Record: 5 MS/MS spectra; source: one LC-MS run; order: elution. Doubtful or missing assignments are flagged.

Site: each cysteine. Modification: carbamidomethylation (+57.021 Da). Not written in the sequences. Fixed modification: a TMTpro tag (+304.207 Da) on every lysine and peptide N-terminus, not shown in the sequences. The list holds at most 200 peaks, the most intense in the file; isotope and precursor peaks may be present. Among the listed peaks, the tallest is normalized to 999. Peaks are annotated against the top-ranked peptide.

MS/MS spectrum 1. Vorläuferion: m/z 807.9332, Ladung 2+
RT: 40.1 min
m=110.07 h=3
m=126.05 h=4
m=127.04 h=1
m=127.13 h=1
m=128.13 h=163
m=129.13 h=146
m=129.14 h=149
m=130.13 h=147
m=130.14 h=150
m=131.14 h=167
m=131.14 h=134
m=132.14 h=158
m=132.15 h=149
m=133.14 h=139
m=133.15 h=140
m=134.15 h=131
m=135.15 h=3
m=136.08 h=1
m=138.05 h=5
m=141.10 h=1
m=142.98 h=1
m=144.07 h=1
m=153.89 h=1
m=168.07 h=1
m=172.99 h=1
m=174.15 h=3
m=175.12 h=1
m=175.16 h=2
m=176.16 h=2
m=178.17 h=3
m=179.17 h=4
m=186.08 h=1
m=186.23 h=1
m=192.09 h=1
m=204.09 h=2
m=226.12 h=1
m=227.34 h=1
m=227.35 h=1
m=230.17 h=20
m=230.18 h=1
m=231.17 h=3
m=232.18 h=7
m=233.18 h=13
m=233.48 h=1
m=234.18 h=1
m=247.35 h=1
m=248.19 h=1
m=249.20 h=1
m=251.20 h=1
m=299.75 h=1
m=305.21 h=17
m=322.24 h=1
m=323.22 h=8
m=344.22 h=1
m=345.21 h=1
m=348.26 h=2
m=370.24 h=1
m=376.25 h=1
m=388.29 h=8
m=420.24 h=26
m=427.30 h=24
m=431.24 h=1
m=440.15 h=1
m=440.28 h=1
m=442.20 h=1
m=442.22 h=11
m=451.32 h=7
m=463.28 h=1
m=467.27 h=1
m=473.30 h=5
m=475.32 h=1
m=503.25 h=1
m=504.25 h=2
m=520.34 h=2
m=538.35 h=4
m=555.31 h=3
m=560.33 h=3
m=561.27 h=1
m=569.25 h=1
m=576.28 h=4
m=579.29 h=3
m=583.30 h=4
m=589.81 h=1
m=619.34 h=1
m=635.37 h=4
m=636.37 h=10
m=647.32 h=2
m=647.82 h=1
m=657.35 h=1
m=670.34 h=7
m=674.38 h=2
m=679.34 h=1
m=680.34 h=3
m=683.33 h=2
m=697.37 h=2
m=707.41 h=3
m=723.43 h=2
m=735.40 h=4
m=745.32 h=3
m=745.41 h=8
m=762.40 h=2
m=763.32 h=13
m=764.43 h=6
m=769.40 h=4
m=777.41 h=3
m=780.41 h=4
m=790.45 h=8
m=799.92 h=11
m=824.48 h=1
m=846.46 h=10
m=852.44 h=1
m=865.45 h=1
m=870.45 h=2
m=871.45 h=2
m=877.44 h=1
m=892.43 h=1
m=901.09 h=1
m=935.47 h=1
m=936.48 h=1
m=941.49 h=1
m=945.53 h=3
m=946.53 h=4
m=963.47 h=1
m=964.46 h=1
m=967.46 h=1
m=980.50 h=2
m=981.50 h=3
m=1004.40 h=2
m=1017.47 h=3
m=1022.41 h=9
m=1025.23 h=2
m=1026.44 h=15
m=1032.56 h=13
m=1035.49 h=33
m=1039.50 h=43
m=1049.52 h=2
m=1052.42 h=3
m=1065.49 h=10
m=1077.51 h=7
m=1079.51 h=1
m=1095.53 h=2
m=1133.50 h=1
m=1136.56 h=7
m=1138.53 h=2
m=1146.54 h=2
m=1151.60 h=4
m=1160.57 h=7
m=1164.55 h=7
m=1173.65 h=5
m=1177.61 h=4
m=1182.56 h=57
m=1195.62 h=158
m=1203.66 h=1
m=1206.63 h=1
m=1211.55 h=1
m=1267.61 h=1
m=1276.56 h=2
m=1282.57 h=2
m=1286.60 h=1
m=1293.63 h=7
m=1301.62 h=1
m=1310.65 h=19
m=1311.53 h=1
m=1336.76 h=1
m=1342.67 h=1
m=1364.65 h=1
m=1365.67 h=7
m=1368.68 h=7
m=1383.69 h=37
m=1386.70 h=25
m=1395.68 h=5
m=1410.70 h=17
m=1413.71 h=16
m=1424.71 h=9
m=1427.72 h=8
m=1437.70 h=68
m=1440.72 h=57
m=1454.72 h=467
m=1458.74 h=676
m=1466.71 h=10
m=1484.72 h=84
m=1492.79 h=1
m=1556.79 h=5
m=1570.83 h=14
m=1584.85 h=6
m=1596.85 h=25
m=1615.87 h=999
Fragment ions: no assignments
Candidate peptides: no reliable match

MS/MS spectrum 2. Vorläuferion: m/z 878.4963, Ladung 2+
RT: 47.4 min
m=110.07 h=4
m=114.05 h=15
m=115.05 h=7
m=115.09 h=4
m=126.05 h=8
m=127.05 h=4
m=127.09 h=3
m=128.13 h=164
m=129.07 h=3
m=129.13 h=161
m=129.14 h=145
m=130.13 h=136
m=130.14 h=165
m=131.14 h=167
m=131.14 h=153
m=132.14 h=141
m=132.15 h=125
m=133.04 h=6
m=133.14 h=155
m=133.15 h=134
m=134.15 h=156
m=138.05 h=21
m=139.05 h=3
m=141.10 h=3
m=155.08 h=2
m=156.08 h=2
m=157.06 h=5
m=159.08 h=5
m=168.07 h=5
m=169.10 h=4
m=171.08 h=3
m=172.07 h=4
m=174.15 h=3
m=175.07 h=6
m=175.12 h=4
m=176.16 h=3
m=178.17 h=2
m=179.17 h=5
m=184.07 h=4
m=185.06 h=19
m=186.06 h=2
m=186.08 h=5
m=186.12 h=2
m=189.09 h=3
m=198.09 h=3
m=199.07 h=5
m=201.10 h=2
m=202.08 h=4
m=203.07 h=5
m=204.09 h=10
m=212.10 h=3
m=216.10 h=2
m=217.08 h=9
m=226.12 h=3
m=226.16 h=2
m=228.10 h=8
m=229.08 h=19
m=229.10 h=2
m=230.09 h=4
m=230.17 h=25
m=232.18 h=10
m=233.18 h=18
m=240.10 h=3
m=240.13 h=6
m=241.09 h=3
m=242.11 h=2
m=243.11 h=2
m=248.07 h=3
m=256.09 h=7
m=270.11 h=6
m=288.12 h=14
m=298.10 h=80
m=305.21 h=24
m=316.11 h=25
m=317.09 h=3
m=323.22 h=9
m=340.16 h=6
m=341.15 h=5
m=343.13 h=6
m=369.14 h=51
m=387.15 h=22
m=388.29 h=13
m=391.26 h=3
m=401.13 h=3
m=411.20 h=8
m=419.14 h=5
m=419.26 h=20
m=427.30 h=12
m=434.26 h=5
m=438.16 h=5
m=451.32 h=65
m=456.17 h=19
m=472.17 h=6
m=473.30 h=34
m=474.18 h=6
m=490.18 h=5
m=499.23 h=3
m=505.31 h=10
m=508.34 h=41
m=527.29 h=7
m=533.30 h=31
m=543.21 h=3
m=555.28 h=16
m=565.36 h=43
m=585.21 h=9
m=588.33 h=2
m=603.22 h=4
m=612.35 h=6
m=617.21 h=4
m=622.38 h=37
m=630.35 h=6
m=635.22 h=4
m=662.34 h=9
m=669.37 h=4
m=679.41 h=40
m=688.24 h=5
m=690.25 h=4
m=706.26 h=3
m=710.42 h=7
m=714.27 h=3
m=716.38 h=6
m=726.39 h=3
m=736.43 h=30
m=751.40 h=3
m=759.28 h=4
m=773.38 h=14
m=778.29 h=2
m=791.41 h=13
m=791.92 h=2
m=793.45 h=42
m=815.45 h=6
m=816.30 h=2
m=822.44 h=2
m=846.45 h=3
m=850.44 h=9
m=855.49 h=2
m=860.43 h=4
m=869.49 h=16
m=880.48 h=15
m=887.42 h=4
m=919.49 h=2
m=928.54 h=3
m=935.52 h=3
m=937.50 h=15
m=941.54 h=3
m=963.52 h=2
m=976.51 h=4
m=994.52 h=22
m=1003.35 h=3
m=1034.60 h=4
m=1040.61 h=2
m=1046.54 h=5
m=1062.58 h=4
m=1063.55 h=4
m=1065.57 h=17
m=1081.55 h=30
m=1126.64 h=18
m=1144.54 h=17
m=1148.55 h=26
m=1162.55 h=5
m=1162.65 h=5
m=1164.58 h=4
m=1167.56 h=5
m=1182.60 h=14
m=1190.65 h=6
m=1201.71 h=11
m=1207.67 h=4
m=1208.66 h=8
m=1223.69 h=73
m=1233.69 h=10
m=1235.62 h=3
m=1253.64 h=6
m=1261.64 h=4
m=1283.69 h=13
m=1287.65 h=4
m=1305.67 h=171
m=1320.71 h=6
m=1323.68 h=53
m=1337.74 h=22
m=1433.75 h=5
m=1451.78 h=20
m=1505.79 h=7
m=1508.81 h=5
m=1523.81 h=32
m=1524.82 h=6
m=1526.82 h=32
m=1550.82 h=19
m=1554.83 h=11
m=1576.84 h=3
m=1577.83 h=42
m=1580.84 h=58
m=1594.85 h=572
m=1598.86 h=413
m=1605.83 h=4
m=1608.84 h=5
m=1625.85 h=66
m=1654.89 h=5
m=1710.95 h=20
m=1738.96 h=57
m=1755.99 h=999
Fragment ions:
y1 +K: 451.32
y2 +D[Cation:Na]: 588.33
y3 +Q: 716.38
y4 +V: 815.45
y5 +I: 928.54
y7 +PT: 1126.64
y8 +P: 1223.69
y8²⁺: 612.35
y9 +N: 1337.74
y9²⁺: 669.37
b1 +N: 419.26
b2 +N: 533.30
b3 +P: 630.35
b6 +PTI: 941.54
b7 +V: 1040.61
b9 +QD[Cation:Na]: 1305.67
y9-NH3: 1320.71
a1: 391.26
a2: 505.31
precursor-H2O²⁺: 869.49
precursor: 1755.99
whole tag: 305.21
tag reporter: 128.13
tag reporter: 129.13
tag reporter: 129.14
tag reporter: 130.13
tag reporter: 130.14
tag reporter: 131.14
tag reporter: 131.14
tag reporter: 132.14
tag reporter: 132.15
tag reporter: 133.14
tag reporter: 133.15
tag reporter: 134.15
Candidate peptides:
* NNPPTIVQDK, carrying a sodium ion in place of a proton (+21.982 Da) at an undetermined site (prob. 40%)
* none of these (prob. 60%)

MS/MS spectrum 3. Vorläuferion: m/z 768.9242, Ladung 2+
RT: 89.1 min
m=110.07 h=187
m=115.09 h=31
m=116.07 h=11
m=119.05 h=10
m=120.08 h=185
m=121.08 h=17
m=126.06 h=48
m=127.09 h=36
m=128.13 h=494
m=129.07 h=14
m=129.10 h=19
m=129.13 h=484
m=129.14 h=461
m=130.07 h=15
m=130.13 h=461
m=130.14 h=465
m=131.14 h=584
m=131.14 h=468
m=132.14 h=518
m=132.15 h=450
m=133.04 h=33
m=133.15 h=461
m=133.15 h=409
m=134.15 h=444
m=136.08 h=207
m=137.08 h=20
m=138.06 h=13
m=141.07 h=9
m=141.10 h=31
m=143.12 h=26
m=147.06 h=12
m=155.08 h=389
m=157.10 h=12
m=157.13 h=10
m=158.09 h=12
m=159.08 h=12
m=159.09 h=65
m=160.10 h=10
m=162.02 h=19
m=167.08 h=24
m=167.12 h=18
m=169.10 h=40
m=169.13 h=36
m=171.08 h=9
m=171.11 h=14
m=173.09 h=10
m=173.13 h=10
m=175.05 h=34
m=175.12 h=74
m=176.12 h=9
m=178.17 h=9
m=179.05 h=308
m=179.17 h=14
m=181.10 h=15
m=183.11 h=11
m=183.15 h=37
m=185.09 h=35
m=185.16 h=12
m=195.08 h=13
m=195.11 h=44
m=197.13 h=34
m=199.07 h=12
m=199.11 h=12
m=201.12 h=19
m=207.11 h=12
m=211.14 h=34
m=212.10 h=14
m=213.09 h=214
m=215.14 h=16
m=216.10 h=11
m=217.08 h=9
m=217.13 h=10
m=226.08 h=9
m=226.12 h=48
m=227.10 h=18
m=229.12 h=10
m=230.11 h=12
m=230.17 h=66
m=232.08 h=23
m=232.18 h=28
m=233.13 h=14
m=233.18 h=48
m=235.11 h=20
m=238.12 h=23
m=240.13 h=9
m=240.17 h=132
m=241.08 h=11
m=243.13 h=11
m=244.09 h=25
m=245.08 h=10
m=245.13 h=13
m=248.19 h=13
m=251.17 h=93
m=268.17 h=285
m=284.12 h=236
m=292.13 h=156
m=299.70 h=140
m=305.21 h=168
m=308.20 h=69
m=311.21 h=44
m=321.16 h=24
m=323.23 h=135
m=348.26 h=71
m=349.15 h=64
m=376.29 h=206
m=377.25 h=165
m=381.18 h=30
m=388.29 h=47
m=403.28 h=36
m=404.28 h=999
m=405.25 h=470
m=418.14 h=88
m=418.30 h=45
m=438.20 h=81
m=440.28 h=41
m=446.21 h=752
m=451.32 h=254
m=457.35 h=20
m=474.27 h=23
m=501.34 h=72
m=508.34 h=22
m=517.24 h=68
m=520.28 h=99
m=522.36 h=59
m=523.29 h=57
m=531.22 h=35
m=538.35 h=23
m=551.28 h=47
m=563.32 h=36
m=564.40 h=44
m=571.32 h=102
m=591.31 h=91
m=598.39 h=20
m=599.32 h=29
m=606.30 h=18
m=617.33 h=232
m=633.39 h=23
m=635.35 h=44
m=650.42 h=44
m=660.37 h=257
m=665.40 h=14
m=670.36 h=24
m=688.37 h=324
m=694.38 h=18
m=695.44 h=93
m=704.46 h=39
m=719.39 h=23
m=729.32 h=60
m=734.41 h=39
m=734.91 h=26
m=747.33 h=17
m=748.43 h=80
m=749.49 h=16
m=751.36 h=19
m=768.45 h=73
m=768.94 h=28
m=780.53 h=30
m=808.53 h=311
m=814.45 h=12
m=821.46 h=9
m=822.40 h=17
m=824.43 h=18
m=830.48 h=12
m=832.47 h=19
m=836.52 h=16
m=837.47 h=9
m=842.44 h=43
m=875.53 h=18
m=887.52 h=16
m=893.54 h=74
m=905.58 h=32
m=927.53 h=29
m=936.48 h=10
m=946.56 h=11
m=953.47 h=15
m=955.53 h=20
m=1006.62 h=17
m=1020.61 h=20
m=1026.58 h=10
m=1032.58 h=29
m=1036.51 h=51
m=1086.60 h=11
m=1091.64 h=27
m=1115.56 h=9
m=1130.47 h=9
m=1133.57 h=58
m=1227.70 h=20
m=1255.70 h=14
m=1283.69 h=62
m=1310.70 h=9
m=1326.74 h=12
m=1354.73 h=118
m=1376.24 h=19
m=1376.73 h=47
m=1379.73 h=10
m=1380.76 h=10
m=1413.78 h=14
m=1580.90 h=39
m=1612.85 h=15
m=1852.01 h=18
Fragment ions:
y1 +C: 179.05
y2 +I: 292.13
y3 +G: 349.15
y4 +P: 446.21
y5 +A: 517.24
y7 +PD: 729.32
y10 +PPL: 1036.51
y11 +P: 1133.57
b1 +V: 404.28
b2 +P: 501.34
b3 +P: 598.39
b4 +P: 695.44
b5 +L: 808.53
b6 +P: 905.58
b7 +D: 1020.61
b8 +A: 1091.64
y11-H2O: 1115.56
b10-H2O: 1227.70
a1: 376.29
a5: 780.53
APG internal: 226.12
PGI internal: 268.17
PDA internal: 284.12
PPL internal: 308.20
PDAP internal: 381.18
PPPL internal: 405.25
PDAPG internal: 438.20
PPLPD internal: 520.28
PDAPGI internal: 551.28
PPLPDA internal: 591.31
PPPLPD internal: 617.33
imm. C(cam): 133.04
whole tag: 305.21
tag reporter: 128.13
tag reporter: 129.13
tag reporter: 129.14
tag reporter: 130.13
tag reporter: 130.14
tag reporter: 131.14
tag reporter: 131.14
tag reporter: 132.14
tag reporter: 132.15
tag reporter: 133.15
tag reporter: 133.15
tag reporter: 134.15
Candidate peptides:
* VPPPLPDAPGIC (prob. 99%)
Modifications: only the fixed ones
Theoretical neutral mass: 1535.8342 Da
Precursor error: -0.3 ppm
Share of listed intensity explained: 63%
Cleavages seen: 11 of 11
Protein's organism: Rattus norvegicus
Peptide ends: one end was not made by the enzyme

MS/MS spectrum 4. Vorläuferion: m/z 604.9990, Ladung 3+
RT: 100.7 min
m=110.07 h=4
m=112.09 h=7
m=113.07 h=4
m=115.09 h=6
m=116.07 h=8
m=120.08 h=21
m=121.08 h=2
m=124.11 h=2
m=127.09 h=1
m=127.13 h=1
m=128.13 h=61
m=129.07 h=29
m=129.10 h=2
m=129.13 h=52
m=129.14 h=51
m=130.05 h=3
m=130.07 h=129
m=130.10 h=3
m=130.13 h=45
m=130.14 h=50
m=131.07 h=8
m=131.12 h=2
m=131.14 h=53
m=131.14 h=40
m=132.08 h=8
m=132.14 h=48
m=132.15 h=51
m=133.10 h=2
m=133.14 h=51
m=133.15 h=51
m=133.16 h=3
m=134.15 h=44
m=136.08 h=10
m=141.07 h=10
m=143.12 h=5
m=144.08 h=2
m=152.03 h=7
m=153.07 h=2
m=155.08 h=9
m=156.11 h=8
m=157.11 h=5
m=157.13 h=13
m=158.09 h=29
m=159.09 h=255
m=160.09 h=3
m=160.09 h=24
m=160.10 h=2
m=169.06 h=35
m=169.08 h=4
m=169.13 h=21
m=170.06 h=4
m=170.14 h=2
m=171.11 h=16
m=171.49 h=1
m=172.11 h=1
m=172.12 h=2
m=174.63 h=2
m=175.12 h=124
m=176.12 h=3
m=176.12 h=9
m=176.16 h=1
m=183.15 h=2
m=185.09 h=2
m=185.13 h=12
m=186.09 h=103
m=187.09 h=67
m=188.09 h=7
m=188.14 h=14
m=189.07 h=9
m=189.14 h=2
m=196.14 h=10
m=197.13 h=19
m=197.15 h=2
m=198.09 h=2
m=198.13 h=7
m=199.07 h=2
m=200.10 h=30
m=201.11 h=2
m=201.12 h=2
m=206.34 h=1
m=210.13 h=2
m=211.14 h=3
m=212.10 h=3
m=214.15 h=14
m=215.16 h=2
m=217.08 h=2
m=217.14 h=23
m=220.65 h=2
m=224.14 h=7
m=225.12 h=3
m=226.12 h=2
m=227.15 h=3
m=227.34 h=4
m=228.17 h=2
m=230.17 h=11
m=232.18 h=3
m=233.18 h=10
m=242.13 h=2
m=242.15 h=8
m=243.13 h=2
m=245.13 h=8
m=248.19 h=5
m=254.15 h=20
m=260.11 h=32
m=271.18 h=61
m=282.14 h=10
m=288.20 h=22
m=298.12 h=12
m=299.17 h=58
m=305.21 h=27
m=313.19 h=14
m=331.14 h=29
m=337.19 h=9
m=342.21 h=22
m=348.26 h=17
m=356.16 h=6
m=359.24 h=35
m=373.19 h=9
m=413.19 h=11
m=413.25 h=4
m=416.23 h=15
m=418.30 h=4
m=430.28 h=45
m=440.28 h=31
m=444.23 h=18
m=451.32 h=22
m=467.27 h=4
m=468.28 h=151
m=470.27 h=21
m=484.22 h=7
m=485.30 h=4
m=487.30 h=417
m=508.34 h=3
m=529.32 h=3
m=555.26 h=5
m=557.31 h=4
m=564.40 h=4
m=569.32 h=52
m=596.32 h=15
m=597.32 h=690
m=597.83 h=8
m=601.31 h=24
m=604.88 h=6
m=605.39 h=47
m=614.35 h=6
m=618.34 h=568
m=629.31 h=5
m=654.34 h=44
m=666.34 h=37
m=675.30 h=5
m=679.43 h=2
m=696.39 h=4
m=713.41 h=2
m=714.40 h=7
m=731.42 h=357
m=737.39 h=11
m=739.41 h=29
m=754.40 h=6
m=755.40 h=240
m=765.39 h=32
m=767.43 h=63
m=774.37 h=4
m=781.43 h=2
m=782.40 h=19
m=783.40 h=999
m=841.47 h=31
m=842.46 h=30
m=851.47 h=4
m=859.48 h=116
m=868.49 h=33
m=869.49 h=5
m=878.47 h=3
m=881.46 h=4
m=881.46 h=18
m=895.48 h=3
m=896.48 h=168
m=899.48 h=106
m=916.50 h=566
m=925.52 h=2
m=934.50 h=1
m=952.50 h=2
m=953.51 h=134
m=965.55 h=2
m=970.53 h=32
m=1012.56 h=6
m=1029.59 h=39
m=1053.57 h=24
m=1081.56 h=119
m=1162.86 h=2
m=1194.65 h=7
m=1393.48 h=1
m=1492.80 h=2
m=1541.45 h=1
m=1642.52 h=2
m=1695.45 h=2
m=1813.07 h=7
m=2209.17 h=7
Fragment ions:
y1 +R: 175.12
y2 +L: 288.20
y3 +A: 359.24
y4 +A: 430.28
y5 +G: 487.30
y6 +M: 618.34
y7 +L: 731.42
y8 +Q: 859.48
y9 +G: 916.50
y10 +I: 1029.59
b1 +Y: 468.28
b2 +E: 597.32
b3 +W: 783.40
b4 +I: 896.48
b5 +G: 953.51
b6 +Q: 1081.56
b7 +L: 1194.65
y1-H2O: 157.11
y1-NH3: 158.09
y2-NH3: 271.18
y3-NH3: 342.21
y4-NH3: 413.25
y5-NH3: 470.27
y6-NH3: 601.31
y7-NH3: 714.40
y8-NH3: 842.46
y9-NH3: 899.48
y10-NH3: 1012.56
b3-H2O: 765.39
b4-H2O: 878.47
a1: 440.28
a2: 569.32
a3: 755.40
a4: 868.49
a6: 1053.57
GA internal: 129.07
IG-CO internal: 143.12
AL-CO internal: 157.13
IG internal: 171.11
AL internal: 185.13
GQ internal: 186.09
MG internal: 189.07
GAA internal: 200.10
QL-CO internal: 214.15
LM-CO internal: 217.14
QL internal: 242.15
LM internal: 245.13
MGA internal: 260.11
IGQ internal: 299.17
GAAL internal: 313.19
MGAA internal: 331.14
QLM internal: 373.19
imm. R-NH3: 112.09
imm. Y: 136.08
imm. W: 159.09
whole tag: 305.21
tag reporter: 127.13
tag reporter: 128.13
tag reporter: 129.13
tag reporter: 129.14
tag reporter: 130.13
tag reporter: 130.14
tag reporter: 131.14
tag reporter: 131.14
tag reporter: 132.14
tag reporter: 132.15
tag reporter: 133.14
tag reporter: 133.15
tag reporter: 133.16
tag reporter: 134.15
imm. W 13C: 160.09
IG internal 13C: 172.12
y1 13C: 176.12
GAA internal 13C: 201.11
QL-CO internal 13C: 215.16
a4 13C: 869.49
Candidate peptides:
* YEWIGQLMGAALR at M+1 (prob. 99%)
Modifications: only the fixed ones
Theoretical neutral mass: 1810.9725 Da
Share of listed intensity explained: 85%
Cleavages seen: 12 of 12

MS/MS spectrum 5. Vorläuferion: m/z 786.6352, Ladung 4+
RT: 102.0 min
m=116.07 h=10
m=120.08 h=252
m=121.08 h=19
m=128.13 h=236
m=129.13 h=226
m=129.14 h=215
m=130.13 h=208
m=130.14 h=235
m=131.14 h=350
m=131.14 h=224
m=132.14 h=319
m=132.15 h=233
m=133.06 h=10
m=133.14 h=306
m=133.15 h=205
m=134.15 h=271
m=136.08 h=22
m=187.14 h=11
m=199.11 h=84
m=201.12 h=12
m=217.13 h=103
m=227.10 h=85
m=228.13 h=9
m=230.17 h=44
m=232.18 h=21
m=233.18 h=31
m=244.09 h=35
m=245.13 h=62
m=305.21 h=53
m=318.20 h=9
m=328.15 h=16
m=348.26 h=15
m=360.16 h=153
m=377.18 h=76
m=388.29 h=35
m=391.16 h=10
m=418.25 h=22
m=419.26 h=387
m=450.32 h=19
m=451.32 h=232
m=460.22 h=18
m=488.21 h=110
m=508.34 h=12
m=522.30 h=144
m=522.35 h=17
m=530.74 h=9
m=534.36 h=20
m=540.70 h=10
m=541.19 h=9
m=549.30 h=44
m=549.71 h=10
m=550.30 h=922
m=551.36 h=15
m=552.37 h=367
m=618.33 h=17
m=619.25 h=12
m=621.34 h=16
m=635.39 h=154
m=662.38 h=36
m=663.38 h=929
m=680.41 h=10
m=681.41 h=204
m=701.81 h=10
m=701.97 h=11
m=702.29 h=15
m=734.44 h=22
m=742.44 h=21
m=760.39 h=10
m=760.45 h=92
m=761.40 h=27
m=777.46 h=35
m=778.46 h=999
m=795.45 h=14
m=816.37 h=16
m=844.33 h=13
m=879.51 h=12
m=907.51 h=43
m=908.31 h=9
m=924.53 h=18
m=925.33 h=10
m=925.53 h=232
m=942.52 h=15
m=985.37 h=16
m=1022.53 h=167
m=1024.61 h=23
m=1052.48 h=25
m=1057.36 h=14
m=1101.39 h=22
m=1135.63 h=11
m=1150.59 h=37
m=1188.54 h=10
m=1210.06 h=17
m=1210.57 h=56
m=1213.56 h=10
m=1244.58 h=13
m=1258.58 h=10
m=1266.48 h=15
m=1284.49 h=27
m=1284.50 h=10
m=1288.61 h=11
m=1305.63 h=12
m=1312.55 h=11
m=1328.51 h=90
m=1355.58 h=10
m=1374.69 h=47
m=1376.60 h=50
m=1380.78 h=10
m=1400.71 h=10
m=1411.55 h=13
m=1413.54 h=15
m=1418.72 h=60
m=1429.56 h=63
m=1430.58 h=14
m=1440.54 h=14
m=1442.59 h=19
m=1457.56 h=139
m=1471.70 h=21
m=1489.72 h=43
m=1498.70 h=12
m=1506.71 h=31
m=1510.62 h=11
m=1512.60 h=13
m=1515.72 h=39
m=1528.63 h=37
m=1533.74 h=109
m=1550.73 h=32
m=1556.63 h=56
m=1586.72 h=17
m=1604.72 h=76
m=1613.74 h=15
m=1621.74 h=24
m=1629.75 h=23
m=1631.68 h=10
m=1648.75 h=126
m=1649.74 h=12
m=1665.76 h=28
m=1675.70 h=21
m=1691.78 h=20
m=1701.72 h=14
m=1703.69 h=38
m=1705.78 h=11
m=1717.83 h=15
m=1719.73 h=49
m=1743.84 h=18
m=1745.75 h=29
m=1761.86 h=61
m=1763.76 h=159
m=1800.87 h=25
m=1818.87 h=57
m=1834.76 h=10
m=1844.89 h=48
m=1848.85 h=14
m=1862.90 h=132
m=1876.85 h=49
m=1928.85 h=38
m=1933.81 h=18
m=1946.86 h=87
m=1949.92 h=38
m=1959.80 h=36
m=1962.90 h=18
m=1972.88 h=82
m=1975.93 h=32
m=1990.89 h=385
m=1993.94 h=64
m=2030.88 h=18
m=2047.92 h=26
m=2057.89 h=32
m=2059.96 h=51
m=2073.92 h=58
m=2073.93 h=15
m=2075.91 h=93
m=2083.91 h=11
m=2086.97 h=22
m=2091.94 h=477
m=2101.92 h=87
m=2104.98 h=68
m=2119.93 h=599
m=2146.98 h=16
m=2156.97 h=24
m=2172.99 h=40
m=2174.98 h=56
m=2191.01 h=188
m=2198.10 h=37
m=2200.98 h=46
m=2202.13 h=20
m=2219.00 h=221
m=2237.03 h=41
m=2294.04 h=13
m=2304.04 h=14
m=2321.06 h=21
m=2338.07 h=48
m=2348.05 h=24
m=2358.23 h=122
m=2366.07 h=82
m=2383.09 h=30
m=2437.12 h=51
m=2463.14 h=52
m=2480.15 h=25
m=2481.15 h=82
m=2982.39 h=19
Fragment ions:
y1 +K: 451.32
y2 +T: 552.37
y3 +E: 681.41
y4 +P: 778.46
y5 +F: 925.53
y6 +V: 1024.61
y9 +LNE: 1380.78
y12 +ID[Cation:Ca]D: 1761.86
y13 +T: 1862.90
y14 +M: 1993.94
y16 +DQ: 2237.03
y18 +PF: 2481.15
b1 +N: 419.26
b2 +M: 550.30
b3 +I: 663.38
b5 +PF: 907.51
b6 +D: 1022.53
b7 +Q: 1150.59
b12: 1763.76
b13 +L: 1876.85
b14 +N: 1990.89
b15 +E: 2119.93
b16 +V: 2219.00
b17 +F: 2366.07
b18 +P: 2463.14
y2-H2O: 534.36
y4-H2O: 760.45
y7-H2O: 1135.63
y11-NH3²⁺: 816.37
y12-H2O: 1743.84
y13-H2O: 1844.89
y14-H2O: 1975.93
y15-NH3: 2104.98
y19-H2O²⁺: 1288.61
b12-H2O: 1745.75
b14-H2O: 1972.88
b15-H2O: 2101.92
b16-H2O: 2200.98
b17-H2O: 2348.05
a2: 522.30
a3: 635.39
a5: 879.51
a13: 1848.85
a14: 1962.90
a15: 2091.94
a16: 2191.01
a17: 2338.07
PE-CO internal: 199.11
PF-CO internal: 217.13
PE internal: 227.10
LN internal: 228.13
DQ internal: 244.09
PF internal: 245.13
PET internal: 328.15
PFD internal: 360.16
FDQ internal: 391.16
PFDQ internal: 488.21
PFDQM internal: 619.25
imm. F: 120.08
whole tag: 305.21
tag reporter: 128.13
tag reporter: 129.13
tag reporter: 129.14
tag reporter: 130.13
tag reporter: 130.14
tag reporter: 131.14
tag reporter: 131.14
tag reporter: 132.14
tag reporter: 132.15
tag reporter: 133.14
tag reporter: 133.15
tag reporter: 134.15
imm. F 13C: 121.08
Candidate peptides:
* NMIPFDQMTIDDLNEVFPETK with a calcium ion in place of two protons (+37.947 Da); the site is not settled (prob. 90%)
Protein's organism: Rattus norvegicus

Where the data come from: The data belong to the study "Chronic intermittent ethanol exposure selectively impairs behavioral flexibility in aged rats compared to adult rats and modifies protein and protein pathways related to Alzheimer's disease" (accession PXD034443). In terms of species, the sample is from Rattus norvegicus. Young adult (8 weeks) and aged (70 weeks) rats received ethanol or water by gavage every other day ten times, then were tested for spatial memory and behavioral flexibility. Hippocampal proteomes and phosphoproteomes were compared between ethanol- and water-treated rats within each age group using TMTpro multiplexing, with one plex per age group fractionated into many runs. Recorded for this sample: material: hippocampus; time: aged (70 weeks old at start); tmt mix: ethanol gavage and water gavage rats; fraction: 1. The protease used was trypsin. The experiment used Q Exactive HF as its mass spectrometer.